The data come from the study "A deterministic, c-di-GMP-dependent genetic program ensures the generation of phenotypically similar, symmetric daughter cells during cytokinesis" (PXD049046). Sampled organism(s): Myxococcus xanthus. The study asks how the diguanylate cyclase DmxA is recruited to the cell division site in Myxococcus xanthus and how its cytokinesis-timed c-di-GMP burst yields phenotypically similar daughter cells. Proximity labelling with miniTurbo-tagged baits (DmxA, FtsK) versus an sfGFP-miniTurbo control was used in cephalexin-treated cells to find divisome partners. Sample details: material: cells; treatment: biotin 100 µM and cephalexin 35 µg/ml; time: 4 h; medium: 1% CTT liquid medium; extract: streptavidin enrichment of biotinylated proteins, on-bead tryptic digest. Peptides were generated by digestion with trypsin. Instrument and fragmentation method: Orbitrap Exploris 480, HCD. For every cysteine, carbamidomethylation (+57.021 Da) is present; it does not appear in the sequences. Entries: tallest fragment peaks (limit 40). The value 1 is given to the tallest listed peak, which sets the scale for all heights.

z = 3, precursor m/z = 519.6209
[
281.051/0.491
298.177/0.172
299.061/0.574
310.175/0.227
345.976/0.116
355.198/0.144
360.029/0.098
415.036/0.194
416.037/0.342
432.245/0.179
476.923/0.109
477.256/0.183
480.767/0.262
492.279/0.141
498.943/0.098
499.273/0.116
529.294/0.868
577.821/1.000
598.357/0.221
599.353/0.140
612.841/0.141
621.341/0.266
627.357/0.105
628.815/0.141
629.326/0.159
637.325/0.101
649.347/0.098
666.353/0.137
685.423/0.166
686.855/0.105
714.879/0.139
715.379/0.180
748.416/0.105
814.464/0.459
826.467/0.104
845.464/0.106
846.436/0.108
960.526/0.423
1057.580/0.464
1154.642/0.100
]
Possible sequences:
- TTLSPPPHVFAVYK (99%)
Modified residues: none
Formula: C75H113N17O19
Monoisotopic mass: 1555.8399 Da
Error: +0.6 ppm
Intensity explained: 48%
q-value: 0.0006
Assigned peaks: 298.18: b3-H2O, 310.18: y2, 355.20: y6-NH3^2, 432.25: y7^2, 480.77: y8^2, 529.29: y9^2, 577.82: y10^2, 621.34: y11^2, 627.36: y5, 649.35: int PPHVFA, 846.44: y7-NH3, 960.53: y8, 1057.58: y9, 1154.64: y10